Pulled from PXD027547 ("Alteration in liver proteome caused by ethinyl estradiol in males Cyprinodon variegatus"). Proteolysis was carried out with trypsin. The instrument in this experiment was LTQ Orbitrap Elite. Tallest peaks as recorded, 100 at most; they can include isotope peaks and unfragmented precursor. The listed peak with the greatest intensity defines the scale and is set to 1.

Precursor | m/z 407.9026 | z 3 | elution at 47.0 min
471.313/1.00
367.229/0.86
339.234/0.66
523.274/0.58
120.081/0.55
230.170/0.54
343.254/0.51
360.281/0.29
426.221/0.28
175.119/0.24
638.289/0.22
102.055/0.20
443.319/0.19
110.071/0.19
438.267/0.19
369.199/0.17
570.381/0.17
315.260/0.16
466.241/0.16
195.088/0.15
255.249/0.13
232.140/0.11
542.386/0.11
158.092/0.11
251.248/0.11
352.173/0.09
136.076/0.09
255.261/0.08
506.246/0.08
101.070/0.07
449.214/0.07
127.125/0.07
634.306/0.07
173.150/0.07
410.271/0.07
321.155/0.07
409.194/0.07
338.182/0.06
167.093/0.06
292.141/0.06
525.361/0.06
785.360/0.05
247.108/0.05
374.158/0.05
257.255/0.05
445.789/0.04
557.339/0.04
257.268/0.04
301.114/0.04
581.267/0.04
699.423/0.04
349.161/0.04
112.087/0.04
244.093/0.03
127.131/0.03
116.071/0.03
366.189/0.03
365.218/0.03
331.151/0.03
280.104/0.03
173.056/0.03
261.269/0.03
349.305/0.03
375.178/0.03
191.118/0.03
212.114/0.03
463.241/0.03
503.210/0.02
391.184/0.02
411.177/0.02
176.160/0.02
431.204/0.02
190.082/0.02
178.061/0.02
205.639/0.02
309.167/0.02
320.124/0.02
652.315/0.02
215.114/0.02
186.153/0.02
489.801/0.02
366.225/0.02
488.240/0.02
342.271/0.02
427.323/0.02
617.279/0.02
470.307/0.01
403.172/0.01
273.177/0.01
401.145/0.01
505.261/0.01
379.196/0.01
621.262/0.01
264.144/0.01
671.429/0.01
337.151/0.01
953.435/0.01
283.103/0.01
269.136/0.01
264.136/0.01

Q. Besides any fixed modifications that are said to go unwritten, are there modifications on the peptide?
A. Yes, this peptide has a TMT 6/10/11-plex tag on the N-terminus.

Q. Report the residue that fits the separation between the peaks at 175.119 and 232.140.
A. The observed gap, 57.021, agrees with the residue mass of glycine (G), 57.021.

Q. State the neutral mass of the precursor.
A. (m/z − 1.00728) × 3 = 1220.686 Da.

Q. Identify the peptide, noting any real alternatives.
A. (tmt)-LQVEPGHGR
Confidence: 99%

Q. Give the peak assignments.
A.
101.07 imm Q
102.06 imm E
110.07 imm H
112.09 imm R-NH3
127.13 tag reporter
127.13 tag reporter
158.09 y1-NH3+
167.09 int. GH-CO
175.12 y1+
195.09 int. GH
215.11 y2-NH3+
230.17 tag ion
232.14 y2+
292.14 int. PGH
315.26 a1+
343.25 b1+
349.16 int. PGHG
352.17 y3-NH3+
369.20 y3+
426.22 y4+
443.32 a2+
471.31 b2+
506.25 y5-NH3+
523.27 y5+
542.39 a3+
570.38 b3+
634.31 y6-H2O+
652.32 y6+
671.43 a4+
699.42 b4+
Likely interfering peptide: (tmt)-HAFGDQYR (3+), giving y2+ 338.18, b2+ 438.27, y3+ 466.24, y4+ 581.27, y5+ 638.29, y6+ 785.36